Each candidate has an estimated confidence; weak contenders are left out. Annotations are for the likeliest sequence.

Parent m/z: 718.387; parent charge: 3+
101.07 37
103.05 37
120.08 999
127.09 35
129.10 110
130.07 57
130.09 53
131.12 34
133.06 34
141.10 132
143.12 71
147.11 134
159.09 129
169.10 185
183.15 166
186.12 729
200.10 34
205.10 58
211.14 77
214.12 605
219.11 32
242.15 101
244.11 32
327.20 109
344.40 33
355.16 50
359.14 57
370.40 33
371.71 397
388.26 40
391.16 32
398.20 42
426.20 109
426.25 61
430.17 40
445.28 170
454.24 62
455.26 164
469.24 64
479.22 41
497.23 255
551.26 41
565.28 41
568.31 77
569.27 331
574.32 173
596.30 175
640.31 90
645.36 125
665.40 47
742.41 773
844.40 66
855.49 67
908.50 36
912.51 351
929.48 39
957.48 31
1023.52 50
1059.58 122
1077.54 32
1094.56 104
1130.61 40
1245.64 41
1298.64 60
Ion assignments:
147.11: y1
388.26: y4
445.28: y5
574.32: y6
645.36: y7
742.41: y8
371.71: y8²⁺
855.49: y9
912.51: y10
1059.58: y11
1130.61: y12
1245.64: y13
214.12: b2
327.20: b3
455.26: b4
665.40: b6
908.50: b8
1023.52: b9
1094.56: b10
1298.64: b12
129.10: y1-H2O
130.09: y1-NH3
1077.54: b10-NH3
186.12: a2
141.10: internal PA-CO
169.10: internal PA
183.15: internal PI-CO
200.10: internal GAA
205.10: internal FG
211.14: internal PI
219.11: internal AF
242.15: internal LQ
244.11: internal GW
355.16: internal PAEG
359.14: internal GWD
391.16: internal DAFG
426.20: internal PAEGA
430.17: internal GWDA
454.24: internal PIGW
497.23: internal PAEGAA
569.27: internal PIGWD
640.31: internal PIGWDA
101.07: Q immonium
120.08: F immonium
159.09: W immonium
What it could be:
1. NVLQPIGWDAFGLPAEGAAVK (confidence 99%)
Chemical formula: C100H153N25O28 | Calculated monoisotopic mass: 2152.1317 Da | Share of listed intensity explained: 88% | Cleavages seen: 15 of 20 | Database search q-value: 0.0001

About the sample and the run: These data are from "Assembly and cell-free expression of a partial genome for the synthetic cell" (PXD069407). Recorded for this sample: material: cell-free expression reaction (PURE system); time: 16 h at 37 °C; extract: tryptic digest. The enzyme used for digestion was trypsin. The measurements were made on Q Exactive.